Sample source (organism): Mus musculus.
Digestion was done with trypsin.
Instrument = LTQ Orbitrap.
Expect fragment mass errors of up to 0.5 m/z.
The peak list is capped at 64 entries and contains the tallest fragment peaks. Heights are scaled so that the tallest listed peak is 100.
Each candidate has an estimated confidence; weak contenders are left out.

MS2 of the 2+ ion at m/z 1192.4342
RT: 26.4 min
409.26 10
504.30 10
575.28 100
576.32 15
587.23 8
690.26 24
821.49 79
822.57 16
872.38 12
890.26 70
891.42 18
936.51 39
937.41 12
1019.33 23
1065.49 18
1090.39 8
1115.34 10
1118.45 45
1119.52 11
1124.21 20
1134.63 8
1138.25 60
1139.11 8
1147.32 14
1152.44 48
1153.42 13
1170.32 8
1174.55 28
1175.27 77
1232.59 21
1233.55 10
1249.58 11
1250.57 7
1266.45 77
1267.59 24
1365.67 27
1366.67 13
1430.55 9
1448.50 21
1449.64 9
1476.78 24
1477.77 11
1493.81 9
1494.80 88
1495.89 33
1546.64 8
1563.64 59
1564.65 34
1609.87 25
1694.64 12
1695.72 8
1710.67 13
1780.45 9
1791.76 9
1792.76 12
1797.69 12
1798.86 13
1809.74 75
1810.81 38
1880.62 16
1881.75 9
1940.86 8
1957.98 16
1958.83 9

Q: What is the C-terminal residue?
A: Residue: arginine (R).

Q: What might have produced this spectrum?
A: HC[Carbamidomethyl]EC[Carbamidomethyl]STDEVNSEDMDAYC[Carbamidomethyl]R[Label:13C(6)]
Reliability: 99%
Other possibilities: -

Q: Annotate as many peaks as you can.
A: 575.28: y(4), 1494.80: y(12), 821.49: y(6), 1266.45: y(10), 1809.74: b(15), 890.26: b(7), 1563.64: b(13), 1152.44: y(9), 1118.45: b(9), 936.51: y(7), 1810.81: b(15) 13C, 1564.65: b(13) 13C, 1495.89: y(12) 13C, 1365.67: y(11), 1609.87: y(13), 690.26: y(5), 1267.59: y(10) 13C, 1019.33: b(8), 1232.59: b(10), 1448.50: b(12), 1124.21: y(18)(2+), 891.42: b(7) 13C, 1065.49: y(8), 1957.98: y(16), 1880.62: b(16), 822.57: y(6) 13C, 576.32: y(4) 13C, 1798.86: y(15) 13C, 1710.67: y(14), 1366.67: y(11) 13C, 1153.42: y(9) 13C, 872.38: b(7)-H2O, 937.41: y(7) 13C, 1797.69: y(15), 1792.76: b(15)-NH3, 1694.64: b(14), 1119.52: b(9) 13C, 1249.58: y(10)-NH3, 504.30: y(3), 409.26: b(3)-H2O, 1233.55: b(10) 13C, 1430.55: b(12)-H2O, 1791.76: b(15)-H2O, 1449.64: b(12) 13C, 1881.75: b(16) 13C, 1958.83: y(16) 13C, 1546.64: b(13)-NH3, 1940.86: y(16)-NH3, 587.23: b(4), 1695.72: b(14) 13C, 1250.57: y(10)-NH3 13C

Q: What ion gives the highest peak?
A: At m/z 575.28 the ion is y(4), which denotes the last 4 residues (AYCR), charge 1+.

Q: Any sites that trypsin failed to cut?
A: None present.

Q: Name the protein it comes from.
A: Integrin beta-1 (Itgb1, P09055), residues 499 to 517.